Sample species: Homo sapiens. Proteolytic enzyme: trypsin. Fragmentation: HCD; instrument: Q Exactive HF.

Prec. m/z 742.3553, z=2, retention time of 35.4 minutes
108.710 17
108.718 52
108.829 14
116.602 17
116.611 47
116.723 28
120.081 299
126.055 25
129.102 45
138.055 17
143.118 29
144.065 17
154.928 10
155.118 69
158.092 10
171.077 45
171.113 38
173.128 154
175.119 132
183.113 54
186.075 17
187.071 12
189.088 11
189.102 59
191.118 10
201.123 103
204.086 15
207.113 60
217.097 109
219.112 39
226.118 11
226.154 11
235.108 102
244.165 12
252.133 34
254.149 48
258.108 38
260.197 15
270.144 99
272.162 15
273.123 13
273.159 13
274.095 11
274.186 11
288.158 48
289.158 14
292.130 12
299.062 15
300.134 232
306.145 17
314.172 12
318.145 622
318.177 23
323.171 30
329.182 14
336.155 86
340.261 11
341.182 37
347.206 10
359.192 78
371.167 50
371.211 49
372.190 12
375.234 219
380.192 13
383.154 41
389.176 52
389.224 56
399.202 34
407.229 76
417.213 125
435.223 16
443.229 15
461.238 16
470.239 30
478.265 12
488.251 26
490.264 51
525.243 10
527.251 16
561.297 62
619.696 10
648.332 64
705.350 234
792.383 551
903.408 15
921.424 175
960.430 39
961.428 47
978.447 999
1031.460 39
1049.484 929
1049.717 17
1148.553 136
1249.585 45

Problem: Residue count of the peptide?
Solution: Residue count: 15.

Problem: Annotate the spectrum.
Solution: 175.119 [y1]; 274.186 [y2]; 375.234 [y3]; 490.264 [y4]; 561.297 [y5]; 648.332 [y6]; 705.350 [y7]; 792.383 [y8]; 921.424 [y9]; 978.447 [y10]; 1049.484 [y11]; 525.243 [y11²⁺]; 1148.553 [y12]; 235.108 [b2]; 336.155 [b3]; 435.223 [b4]; 158.092 [y1-NH3]; 903.408 [y9-H2O]; 960.430 [y10-H2O]; 961.428 [y10-NH3]; 217.097 [b2-H2O]; 318.145 [b3-H2O]; 417.213 [b4-H2O]; 488.251 [b5-H2O]; 207.113 [a2]; 407.229 [a4]; 143.118 [int. VA-CO]; 171.077 [int. ST-H2O]; 171.113 [int. VA]; 173.128 [int. TV-CO]; 183.113 [int. TV-H2O]; 187.071 [int. GE]; 189.088 [int. ST]; 201.123 [int. TV]; 254.149 [int. TVA-H2O]; 258.108 [int. AGE]; 272.162 [int. TVA]; 329.182 [int. TVAG]; 359.192 [int. STVA]; 120.081 [imm(F)]

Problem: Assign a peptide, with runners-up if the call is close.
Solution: FSTVAGESGSADTVR [0.99]

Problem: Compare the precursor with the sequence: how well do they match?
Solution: +0.7 ppm, based on a calculated m/z of 742.3548.

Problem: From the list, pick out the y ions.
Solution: y1, y2, y3, y4, y5, y6, y7, y8, y9, y10, y11 and y12.